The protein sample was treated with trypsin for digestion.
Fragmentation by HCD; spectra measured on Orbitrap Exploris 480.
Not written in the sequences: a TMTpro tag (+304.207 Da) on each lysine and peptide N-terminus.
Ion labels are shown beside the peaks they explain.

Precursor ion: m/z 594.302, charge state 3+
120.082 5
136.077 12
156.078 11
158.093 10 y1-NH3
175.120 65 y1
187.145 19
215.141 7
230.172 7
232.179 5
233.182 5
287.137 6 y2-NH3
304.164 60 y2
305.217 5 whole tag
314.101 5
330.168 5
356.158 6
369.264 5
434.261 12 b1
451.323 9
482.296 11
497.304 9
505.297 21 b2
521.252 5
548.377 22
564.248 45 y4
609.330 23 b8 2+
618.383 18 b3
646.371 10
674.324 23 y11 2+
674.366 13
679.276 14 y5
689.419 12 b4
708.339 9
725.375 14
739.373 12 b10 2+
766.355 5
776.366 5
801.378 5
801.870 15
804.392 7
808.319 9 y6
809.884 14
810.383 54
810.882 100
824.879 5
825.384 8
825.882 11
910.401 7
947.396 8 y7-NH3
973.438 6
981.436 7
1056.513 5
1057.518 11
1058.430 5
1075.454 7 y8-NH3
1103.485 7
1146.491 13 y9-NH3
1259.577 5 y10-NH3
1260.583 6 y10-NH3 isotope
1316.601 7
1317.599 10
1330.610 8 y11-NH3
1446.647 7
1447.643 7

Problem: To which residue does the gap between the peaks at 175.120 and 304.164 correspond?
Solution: The distance between the peaks is 129.044, which fits the residue mass of glutamate (E), 129.043.

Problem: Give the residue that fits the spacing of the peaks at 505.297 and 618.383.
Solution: Observed 113.086, residue mass 113.084, matched to leucine or isoleucine (L/I).

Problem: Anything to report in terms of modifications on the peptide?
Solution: No, nothing to report.

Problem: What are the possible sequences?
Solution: EALAQREDMEER
Match confidence: high, 99%
Next best: none close

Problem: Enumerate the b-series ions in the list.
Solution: b1, b2, b3, b4, b8 and b10.

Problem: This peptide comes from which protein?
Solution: Liprin-alpha-3 (Ppfia3, P60469), residues 293 to 304.

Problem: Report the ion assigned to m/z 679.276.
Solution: mz=679.276; ion=y5; description=the last 5 residues (DMEER), charge 1+